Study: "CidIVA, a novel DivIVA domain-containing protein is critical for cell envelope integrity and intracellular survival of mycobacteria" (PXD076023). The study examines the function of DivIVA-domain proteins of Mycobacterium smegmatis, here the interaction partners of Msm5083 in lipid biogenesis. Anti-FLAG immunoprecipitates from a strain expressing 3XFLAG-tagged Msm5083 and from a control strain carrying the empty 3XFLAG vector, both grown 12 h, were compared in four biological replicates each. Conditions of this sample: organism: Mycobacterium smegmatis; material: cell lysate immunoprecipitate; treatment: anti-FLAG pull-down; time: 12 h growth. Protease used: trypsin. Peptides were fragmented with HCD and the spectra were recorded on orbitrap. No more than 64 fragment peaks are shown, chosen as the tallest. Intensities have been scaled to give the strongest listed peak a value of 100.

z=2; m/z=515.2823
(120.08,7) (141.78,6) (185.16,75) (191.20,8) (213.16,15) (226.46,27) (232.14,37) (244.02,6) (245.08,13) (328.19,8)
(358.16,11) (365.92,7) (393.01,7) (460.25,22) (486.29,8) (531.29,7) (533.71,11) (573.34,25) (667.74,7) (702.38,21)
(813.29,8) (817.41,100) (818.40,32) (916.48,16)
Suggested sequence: LVDEIIDGR (almost certain, 99%)
Calculated monoisotopic mass: 1028.5502 Da
Error: -0.2 ppm
Share of listed intensity explained: 71%
Order taken from the database: I6-D7, G8-R9
Interpreted peaks: a2 185.16, b2 213.16, y2 232.14, internal DE 245.08, b3 328.19, internal DEI 358.16, y4 460.25, y5 573.34, y6 702.38, y7 817.41, y8 916.48